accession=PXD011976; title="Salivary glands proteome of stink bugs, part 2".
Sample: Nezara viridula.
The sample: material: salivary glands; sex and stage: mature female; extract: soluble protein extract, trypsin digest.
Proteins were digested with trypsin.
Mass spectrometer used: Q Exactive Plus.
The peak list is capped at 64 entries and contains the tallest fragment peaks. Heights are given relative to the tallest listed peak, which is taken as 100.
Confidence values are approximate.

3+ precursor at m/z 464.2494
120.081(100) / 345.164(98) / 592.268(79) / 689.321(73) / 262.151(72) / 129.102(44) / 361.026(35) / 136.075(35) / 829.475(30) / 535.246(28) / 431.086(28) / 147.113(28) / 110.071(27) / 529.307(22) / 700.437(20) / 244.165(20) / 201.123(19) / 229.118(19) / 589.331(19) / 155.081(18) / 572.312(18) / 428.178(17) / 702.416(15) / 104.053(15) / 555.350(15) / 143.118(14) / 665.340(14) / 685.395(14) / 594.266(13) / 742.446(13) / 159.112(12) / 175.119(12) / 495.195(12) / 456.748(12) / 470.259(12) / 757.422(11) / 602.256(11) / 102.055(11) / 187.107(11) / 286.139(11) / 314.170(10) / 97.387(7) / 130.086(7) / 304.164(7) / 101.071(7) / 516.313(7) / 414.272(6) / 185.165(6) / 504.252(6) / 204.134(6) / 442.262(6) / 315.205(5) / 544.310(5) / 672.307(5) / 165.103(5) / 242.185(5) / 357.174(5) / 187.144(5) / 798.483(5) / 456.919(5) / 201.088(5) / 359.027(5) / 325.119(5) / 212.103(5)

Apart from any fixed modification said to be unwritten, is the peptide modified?
No modification to report.

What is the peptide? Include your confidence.
#1 LKEAIFPGGTDSR - almost certain, 99%

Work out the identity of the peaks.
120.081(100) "Imm-F" / 345.164(98) "y7²⁺" / 592.268(79) "y6" / 689.321(73) "y7" / 262.151(72) "y2" / 129.102(44) "?" / 361.026(35) "?" / 136.075(35) "?" / 829.475(30) "?" / 535.246(28) "y5" / 431.086(28) "?" / 147.113(28) "?" / 110.071(27) "?" / 529.307(22) "?" / 700.437(20) "?" / 244.165(20) "?" / 201.123(19) "?" / 229.118(19) "?" / 589.331(19) "?" / 155.081(18) "internal-PG" / 572.312(18) "?" / 428.178(17) "internal-PGGTD" / 702.416(15) "b6" / 104.053(15) "?" / 555.350(15) "b5" / 143.118(14) "?" / 665.340(14) "?" / 685.395(14) "b6-NH3" / 594.266(13) "?" / 742.446(13) "?" / 159.112(12) "?" / 175.119(12) "y1" / 495.195(12) "?" / 456.748(12) "?" / 470.259(12) "?" / 757.422(11) "?" / 602.256(11) "?" / 102.055(11) "Imm-E" / 187.107(11) "?" / 286.139(11) "?" / 314.170(10) "internal-EAI" / 97.387(7) "?" / 130.086(7) "?" / 304.164(7) "?" / 101.071(7) "?" / 516.313(7) "?" / 414.272(6) "a4" / 185.165(6) "?" / 504.252(6) "?" / 204.134(6) "?" / 442.262(6) "b4" / 315.205(5) "?" / 544.310(5) "?" / 672.307(5) "?" / 165.103(5) "?" / 242.185(5) "b2" / 357.174(5) "?" / 187.144(5) "?" / 798.483(5) "?" / 456.919(5) "?" / 201.088(5) "internal-EA" / 359.027(5) "?" / 325.119(5) "?" / 212.103(5) "internal-PGG"
Further peaks fit a co-eluting peptide: HDNQVLISVNPR (3+), giving 495.20 = b4 | 572.31 = y5 | 594.27 = b5 | 798.48 = y7